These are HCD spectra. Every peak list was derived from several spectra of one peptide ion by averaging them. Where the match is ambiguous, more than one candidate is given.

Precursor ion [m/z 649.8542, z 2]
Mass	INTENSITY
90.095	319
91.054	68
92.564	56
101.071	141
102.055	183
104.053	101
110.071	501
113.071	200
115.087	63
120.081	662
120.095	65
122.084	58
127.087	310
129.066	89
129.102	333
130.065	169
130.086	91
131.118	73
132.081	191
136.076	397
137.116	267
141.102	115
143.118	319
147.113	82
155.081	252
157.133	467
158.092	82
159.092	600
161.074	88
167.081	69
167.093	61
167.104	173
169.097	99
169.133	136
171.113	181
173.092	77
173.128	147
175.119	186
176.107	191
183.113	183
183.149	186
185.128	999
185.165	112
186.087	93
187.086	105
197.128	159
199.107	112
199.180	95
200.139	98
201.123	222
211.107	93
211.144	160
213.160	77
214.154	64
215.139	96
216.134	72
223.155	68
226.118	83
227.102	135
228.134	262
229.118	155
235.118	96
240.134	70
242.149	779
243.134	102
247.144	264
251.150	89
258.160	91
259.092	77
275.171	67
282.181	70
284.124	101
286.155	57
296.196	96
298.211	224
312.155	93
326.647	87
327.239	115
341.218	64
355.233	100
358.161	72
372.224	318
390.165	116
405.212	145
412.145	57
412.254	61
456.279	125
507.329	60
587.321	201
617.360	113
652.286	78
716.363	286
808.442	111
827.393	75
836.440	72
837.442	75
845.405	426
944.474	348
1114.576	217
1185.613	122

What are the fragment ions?
imm. E at 102.06, imm. M at 104.05, a2 at 157.13, b2 at 185.13, a3 at 214.15, b3 at 242.15, y2 at 298.21, a4 at 327.24, internal-AGLV at 341.22, b4 at 355.23, internal-VEE at 358.16, y4 at 456.28, y5 at 587.32, y6 at 716.36, y7-18 at 827.39, y7 at 845.41, b9 at 944.47, b11 at 1114.58, y11 at 1185.61

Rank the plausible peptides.
IAGLVEEMTGLR(+10.01)
P(correct): 99%

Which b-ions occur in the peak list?
b2, b3, b4, b9 and b11.

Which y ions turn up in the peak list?
y2, y4, y5, y6, y7 and y11.